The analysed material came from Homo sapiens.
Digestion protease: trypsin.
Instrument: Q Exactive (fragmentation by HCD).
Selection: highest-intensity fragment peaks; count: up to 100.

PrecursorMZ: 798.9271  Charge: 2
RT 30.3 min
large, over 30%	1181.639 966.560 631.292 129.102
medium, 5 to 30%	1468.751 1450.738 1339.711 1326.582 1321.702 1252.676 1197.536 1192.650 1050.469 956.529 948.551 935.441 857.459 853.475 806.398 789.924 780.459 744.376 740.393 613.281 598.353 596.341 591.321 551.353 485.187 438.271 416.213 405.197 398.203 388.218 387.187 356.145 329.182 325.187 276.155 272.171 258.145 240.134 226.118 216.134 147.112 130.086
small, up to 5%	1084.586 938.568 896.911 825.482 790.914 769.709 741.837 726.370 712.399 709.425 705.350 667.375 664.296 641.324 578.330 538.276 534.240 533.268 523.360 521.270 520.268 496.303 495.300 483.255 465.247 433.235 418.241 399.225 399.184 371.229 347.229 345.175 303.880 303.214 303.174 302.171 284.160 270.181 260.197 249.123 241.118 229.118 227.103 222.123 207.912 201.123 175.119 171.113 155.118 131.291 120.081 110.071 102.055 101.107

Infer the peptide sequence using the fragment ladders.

The neutral mass calculated from the precursor m/z 798.9271 and charge 2+ is 1595.840 Da.

y series | from C-terminus | start H2O + H+ (19.018):
y1 147.112: +128.094 = K
y2 276.155: +129.043 = E
y3 405.197: +129.042 = E
y4 534.240: +129.043 = E
y5 631.292: +97.052 = P
y6 744.376: +113.084 = L/I
y7 857.459: +113.083 = L/I
y8 956.529: +99.070 = V
y9 1084.586: +128.057 = Q
y10 1181.639: +97.053 = P
y11 1252.676: +71.037 = A
y12 1339.711: +87.035 = S
y13 1468.751: +129.040 = E
From the final y ion to the full peptide (MH+): 128.10 = K

Starting from a proton (1.007), the b series reads from the N-terminus:
b2 258.145: +257.138 = maybe E + K, or R + T; order not shown
b3 345.175: +87.030 = S
b4 416.213: +71.038 = A
b6 641.324: +225.111 = maybe P + Q; order not shown
b7 740.393: +99.069 = V
b8 853.475: +113.082 = L/I
b9 966.560: +113.085 = L/I
b11 1192.650: +226.090 = maybe E + P; order not shown
b12 1321.702: +129.052 = E
b13 1450.738: +129.036 = E
Remaining mass between the last b ion and MH+ - H2O: 128.10 = K

Answer: the peptide is KESAPQVLLPEEEK, with calculated mass 1595.841 Da. Caveat: nothing in these steps tells L from I.

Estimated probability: 99%
Peak labels:
101.11,a1
102.06,immonium E
129.10,y1-H2O
130.09,y1-NH3
147.11,y1
226.12,internal-PQ
227.10,internal-PE
240.13,b2-H2O
241.12,b2-NH3
258.15,b2
276.16,y2
325.19,internal-PQV
345.18,b3
356.15,internal-PEE
387.19,y3-H2O
388.22,a4
398.20,b4-H2O
399.18,b4-NH3
405.20,y3
416.21,b4
418.24,b8-H2O++
438.27,internal-PQVL
485.19,internal-PEEE
534.24,y4
551.35,internal-PQVLL
591.32,y10++
613.28,y5-H2O
631.29,y5
641.32,b6
712.40,a7
726.37,y6-H2O
740.39,b7
744.38,y6
789.92,prec-H2O++
825.48,a8
853.48,b8
857.46,y7
938.57,a9
948.55,b9-H2O
956.53,y8
966.56,b9
1084.59,y9
1181.64,y10
1192.65,b11
1252.68,y11
1321.70,b12
1339.71,y12
1450.74,b13
1468.75,y13
Likely interfering peptide: LGVEFDETTADDRK/2 at m/z 798.38, with b2 171.11, b3 270.18, y2 303.21, b4 399.23, y4 533.27, y6 705.35, y7 806.40, y8 935.44, y9 1050.47, y10 1197.54, y11 1326.58